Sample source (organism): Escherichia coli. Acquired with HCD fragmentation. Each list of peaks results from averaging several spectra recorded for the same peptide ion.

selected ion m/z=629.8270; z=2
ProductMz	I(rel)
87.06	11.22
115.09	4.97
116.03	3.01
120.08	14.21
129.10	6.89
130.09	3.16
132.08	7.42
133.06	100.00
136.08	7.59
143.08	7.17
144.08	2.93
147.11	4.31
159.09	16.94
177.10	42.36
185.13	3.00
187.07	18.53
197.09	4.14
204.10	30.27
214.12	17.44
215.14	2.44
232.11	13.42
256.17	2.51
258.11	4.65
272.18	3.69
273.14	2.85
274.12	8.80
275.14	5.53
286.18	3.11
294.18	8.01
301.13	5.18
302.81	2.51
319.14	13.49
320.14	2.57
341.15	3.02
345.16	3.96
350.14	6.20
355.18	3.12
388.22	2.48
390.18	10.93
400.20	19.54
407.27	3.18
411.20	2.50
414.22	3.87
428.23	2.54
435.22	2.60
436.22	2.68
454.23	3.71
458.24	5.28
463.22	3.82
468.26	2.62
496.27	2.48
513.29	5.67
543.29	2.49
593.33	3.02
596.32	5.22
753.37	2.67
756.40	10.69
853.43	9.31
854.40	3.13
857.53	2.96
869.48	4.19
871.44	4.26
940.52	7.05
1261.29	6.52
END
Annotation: 147.11 -> y1, 294.18 -> y2, 407.27 -> y3, 593.33 -> y5, 756.40 -> y6, 869.48 -> y7, 940.52 -> y8, 319.14 -> b2, 390.18 -> b3, 129.10 -> y1-H2O, 130.09 -> y1-NH3, 301.13 -> b2-H2O, 177.10 -> a1, 350.14 -> internal YGE, 463.22 -> internal LYGE, 87.06 -> imm(N), 120.08 -> imm(F), 136.08 -> imm(Y), 320.14 -> b2 isotope
Call: [Carbamidomethyl]-FNALYGEIFK, probability 99%
Mods: carbamidomethylation on the N-terminus
Theoretical neutral mass: 1257.6394 Da
Intensity explained: 31%
Protein: Tryptophan--tRNA ligase (trpS, P00954)
Residues whose order the peaks leave open: F1-N2, G6-E7